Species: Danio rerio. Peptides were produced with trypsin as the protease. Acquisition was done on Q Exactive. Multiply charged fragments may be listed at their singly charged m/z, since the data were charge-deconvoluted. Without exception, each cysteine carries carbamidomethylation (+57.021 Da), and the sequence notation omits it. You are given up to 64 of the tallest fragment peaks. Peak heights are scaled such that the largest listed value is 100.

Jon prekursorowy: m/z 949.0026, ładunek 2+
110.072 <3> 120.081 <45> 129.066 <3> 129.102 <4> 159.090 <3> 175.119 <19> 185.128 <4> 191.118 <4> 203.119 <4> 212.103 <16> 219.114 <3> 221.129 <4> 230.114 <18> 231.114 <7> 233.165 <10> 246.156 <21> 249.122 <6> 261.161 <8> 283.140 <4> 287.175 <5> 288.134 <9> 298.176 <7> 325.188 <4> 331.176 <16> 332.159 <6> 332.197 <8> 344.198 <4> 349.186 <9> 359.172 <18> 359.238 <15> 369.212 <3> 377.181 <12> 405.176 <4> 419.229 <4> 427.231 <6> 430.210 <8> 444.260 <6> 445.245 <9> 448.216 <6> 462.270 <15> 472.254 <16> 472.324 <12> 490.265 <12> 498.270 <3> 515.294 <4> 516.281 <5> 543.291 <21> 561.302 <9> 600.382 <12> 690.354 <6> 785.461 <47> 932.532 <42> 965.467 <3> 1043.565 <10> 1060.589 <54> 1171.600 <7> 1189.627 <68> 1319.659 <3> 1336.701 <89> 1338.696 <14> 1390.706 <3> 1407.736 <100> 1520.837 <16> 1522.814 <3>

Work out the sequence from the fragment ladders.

Precursor neutral mass is 1895.991 Da (m/z 949.0026, charge state 2+).

y ions read from the C-terminal end; the starting point is water plus a proton (19.018):
y1 175.119: +156.101 = R
y2 246.156: +71.037 = A
y3 359.238: +113.082 = L/I
y4 472.324: +113.086 = L/I
y5 600.382: +128.058 = Q
y7 785.461: +185.079 = a gap consistent with A + N, or G + Q
y8 932.532: +147.071 = F
y9 1060.589: +128.057 = Q
y10 1189.627: +129.038 = E
y11 1336.701: +147.074 = F
y12 1407.736: +71.035 = A
Delta (MH+ - last y): 489.26 = a gap, not read here

b ions read from the N-terminal end; the starting point is a proton (1.007):
b ion 129.066: +128.059 = a gap consistent with Q, or A + G
b ion 230.114: +101.048 = T
b ion 377.181: +147.067 = F
b ion 490.265: +113.084 = L/I
b ion 561.302: +71.037 = A
b ion 965.467: +404.165 = a gap, not read here

Partial sequence: {128.059}TFLAFEQF{185.079}QLLAR. Each L may be isoleucine.

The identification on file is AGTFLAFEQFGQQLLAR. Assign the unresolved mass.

- AG: calculated 128.059, observed 128.059
- GQ: calculated 185.080, observed 185.079
The whole peptide comes to 1895.989 Da, against 1895.991 measured.

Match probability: 0.99
Identified fragments: 175.119: y1, 246.156: y2, 359.238: y3, 472.324: y4, 600.382: y5, 785.461: y7, 932.532: y8, 1060.589: y9, 1189.627: y10, 1336.701: y11, 1407.736: y12, 129.066: b2, 230.114: b3, 377.181: b4, 490.265: b5, 561.302: b6, 965.467: b9, 1043.565: y9-NH3, 1390.706: y12-NH3, 212.103: b3-H2O, 359.172: b4-H2O, 472.254: b5-H2O, 543.291: b6-H2O, 690.354: b7-H2O, 349.186: a4, 462.270: a5, 185.128: int LA, 191.118: int AF-CO, 219.114: int AF, 221.129: int TF-CO, 231.114: int TF-H2O, 233.165: int FL-CO, 249.122: int TF, 261.161: int FL, 332.197: int FLA, 405.176: int FEQ, 419.229: int GTFL, 427.231: int GQQL, 120.081: Imm-F